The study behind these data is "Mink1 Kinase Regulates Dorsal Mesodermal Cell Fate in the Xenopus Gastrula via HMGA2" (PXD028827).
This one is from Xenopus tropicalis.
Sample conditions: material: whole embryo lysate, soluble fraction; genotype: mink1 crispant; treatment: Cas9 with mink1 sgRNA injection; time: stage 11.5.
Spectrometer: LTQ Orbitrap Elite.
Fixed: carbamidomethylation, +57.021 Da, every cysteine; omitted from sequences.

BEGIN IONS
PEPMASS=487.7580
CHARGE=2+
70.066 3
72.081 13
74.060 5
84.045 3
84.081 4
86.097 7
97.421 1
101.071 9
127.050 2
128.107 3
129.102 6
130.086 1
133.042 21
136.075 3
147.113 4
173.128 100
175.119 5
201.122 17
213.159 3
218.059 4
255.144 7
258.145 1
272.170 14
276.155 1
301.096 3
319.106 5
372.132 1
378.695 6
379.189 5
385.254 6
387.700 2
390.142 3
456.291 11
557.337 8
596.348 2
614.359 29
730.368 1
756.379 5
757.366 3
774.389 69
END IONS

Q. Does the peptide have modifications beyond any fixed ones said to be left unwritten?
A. Negative.

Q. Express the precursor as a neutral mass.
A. First m/z − 1.00728, then × 2: 973.501 Da.

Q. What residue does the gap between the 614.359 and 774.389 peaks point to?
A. The two peaks differ by 160.030; this matches cysteine (C) with carbamidomethylation, residue mass 160.031.

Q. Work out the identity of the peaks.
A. 70.066 immonium P; 72.081 immonium V; 74.060 a1; 86.097 immonium L/I; 133.042 immonium C(cam); 173.128 a2; 175.119 y1; 201.122 b2; 218.059 int CG; 255.144 y2-NH3; 272.170 y2; 301.096 int CGT-H2O; 319.106 int CGT; 378.695 y7-H2O 2+; 379.189 y7-NH3 2+; 385.254 y3; 387.700 y7 2+; 390.142 int CGTA; 456.291 y4; 557.337 y5; 596.348 y6-H2O; 614.359 y6; 756.379 y7-H2O; 757.366 y7-NH3; 774.389 y7

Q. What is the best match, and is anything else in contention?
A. TVCGTALPR, probability 0.99

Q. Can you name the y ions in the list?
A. y1, y2, y3, y4, y5, y6 and y7.

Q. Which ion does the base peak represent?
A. What appears at m/z 173.128 is a2, namely the first 2 residues (TV), charge 1+, minus CO.

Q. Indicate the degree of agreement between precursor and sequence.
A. Error -0.1 ppm vs. calculated m/z 487.7580.